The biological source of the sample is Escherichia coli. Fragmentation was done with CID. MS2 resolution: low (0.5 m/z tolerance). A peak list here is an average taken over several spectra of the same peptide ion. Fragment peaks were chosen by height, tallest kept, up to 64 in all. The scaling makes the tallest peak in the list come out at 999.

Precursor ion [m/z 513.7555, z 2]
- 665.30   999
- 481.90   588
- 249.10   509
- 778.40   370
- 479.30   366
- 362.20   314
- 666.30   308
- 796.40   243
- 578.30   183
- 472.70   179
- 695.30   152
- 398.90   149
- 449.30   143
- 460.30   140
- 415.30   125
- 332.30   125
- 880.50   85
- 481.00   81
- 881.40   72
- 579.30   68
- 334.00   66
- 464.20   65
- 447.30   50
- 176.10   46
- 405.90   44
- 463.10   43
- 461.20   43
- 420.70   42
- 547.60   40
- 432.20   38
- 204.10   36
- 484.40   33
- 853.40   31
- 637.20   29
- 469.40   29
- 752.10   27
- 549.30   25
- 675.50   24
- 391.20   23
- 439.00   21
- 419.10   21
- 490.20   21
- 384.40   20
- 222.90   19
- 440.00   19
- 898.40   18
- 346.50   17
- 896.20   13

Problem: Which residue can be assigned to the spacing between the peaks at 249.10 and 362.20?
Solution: Gap 113.10: leucine or isoleucine (L/I), residue mass 113.08.

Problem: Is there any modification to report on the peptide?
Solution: Yes, the peptide carries cyclisation to pyroglutamate on Q1 and oxidation on M6.

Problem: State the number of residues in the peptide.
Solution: A total of 9 residues.

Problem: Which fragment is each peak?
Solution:
m/z 249.10: b2
m/z 332.30: y3
m/z 362.20: b3
m/z 432.20: b4-NH3
m/z 449.30: b4
m/z 479.30: y4
m/z 578.30: y5
m/z 579.30: y5 13C
m/z 665.30: y6
m/z 666.30: y6 13C
m/z 695.30: b6
m/z 778.40: y7
m/z 880.50: b8

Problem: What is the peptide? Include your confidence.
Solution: Q(-17.03)HLSVM(+15.99)GQK
Posterior probability: 99%
Alternatives: nothing close

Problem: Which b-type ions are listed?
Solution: b2, b3, b4, b6 and b8.